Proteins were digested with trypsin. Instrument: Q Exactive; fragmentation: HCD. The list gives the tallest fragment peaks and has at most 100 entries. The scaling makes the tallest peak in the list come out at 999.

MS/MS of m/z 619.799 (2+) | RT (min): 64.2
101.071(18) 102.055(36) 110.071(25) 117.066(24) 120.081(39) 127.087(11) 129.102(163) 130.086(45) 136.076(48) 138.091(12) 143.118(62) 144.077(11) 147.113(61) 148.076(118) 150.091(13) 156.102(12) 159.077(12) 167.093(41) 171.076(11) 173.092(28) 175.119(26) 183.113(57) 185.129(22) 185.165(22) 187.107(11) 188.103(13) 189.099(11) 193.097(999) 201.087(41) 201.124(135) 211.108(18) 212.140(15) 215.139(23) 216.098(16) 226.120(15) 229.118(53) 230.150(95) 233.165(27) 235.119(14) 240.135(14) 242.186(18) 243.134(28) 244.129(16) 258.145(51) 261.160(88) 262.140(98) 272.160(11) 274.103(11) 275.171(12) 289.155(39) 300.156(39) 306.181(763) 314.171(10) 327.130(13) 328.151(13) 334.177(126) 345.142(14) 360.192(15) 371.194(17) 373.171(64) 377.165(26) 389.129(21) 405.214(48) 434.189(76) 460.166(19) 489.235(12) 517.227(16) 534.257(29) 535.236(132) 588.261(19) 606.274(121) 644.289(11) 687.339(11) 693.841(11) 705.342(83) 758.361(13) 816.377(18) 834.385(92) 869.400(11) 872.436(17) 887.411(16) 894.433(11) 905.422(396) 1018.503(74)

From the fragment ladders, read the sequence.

Precursor m/z 619.799, charge 2+, neutral mass 1237.583 Da.

y ions read from the C-terminal end; the starting point is water plus a proton (19.018):
y1 147.113: +128.095 = K
y2 262.140: +115.027 = D
y3 377.165: +115.025 = D
y4 434.189: +57.024 = G
y5 535.236: +101.047 = T
y6 606.274: +71.038 = A
y7 705.342: +99.068 = V
y8 834.385: +129.043 = E
y9 905.422: +71.037 = A
y10 1018.503: +113.081 = L/I
From the last y ion to the whole peptide (MH+): 220.09 = Y with the terminal +57.02

b ladder as read from the N-terminus, with a proton (1.007) as the base:
b(n) 334.177: +333.170 = an unread stretch
b(n) 405.214: +71.037 = A
b(n) 534.257: +129.043 = E

We match the spectrum to [Carbamidomethyl]-YLAEVATGDDK, calculated mass 1237.583 Da. The steps do not tell L from I, so the letters chosen there are not shown by the ladders.

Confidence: probable, 85%
Annotation: immonium E = 102.055 | y1-H2O = 129.102 | y1-NH3 = 130.086 | immonium Y = 136.076 | y1 = 147.113 | internal TG = 159.077 | internal AT = 173.092 | internal LA = 185.129 | a1 = 193.097 | internal AE = 201.087 | internal EV-CO = 201.124 | internal EV-H2O = 211.108 | internal EV = 229.118 | y2-H2O = 244.129 | y2 = 262.140 | internal VAT = 272.160 | internal TGD = 274.103 | internal AEV = 300.156 | a2 = 306.181 | internal LAE = 314.171 | b2 = 334.177 | internal ATGD = 345.142 | internal AEVA = 371.194 | y3 = 377.165 | internal TGDD = 389.129 | b3 = 405.214 | y4 = 434.189 | y5-H2O = 517.227 | b4 = 534.257 | y5 = 535.236 | y6-H2O = 588.261 | y6 = 606.274 | y7 = 705.342 | y8-H2O = 816.377 | y8 = 834.385 | y9-H2O = 887.411 | y9 = 905.422 | y10 = 1018.503